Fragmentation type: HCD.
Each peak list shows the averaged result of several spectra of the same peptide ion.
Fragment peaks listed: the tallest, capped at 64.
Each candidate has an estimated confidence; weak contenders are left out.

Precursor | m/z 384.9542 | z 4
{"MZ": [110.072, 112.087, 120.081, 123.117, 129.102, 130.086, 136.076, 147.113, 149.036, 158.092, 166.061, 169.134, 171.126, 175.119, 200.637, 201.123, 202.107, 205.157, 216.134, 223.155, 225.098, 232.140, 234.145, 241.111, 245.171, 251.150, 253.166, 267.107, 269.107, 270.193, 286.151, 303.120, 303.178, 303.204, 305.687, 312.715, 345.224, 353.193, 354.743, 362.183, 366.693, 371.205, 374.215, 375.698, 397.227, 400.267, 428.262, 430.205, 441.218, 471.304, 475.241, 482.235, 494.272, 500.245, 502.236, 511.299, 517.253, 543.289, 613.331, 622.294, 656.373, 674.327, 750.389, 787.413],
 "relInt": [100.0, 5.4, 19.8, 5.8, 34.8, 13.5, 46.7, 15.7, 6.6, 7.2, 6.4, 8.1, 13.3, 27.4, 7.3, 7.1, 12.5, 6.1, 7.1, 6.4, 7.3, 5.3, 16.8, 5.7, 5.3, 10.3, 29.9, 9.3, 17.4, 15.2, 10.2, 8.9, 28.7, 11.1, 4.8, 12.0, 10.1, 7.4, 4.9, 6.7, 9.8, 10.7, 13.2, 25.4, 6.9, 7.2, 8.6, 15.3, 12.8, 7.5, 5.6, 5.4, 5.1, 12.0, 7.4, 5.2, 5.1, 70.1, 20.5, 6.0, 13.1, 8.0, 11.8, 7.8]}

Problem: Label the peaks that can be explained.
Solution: imm H 110.072, imm R-NH3 112.087, y1-H2O 129.102, y1-NH3 130.086, y1 147.113, y2-H2O 216.134, int. HL-CO 223.155, int. HS 225.098, y2 234.145, int. MH-CO 241.111, int. HL 251.150, b2-NH3 253.166, int. EH 267.107, int. MH 269.107, b2 270.193, y3-H2O 353.193, y6-H2O^2 366.693, y3 371.205, y6^2 375.698, a4 400.267, b4 428.262, int. RASD 430.205, y7^2 441.218, y12^3 475.241, y4-H2O 482.235, y4 500.245, int. HLEH 517.253, b5 543.289, y5 613.331, b6 656.373, y6 750.389, b7 787.413

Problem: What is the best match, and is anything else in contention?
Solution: IRASDLMHLEHSK (confidence 0.99)

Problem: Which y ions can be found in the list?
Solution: y1, y2, y3, y4, y5, y6, y7 and y12.

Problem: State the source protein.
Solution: Uncharacterized HTH-type transcriptional regulator YciT (yciT, P76034), residues 229 to 241.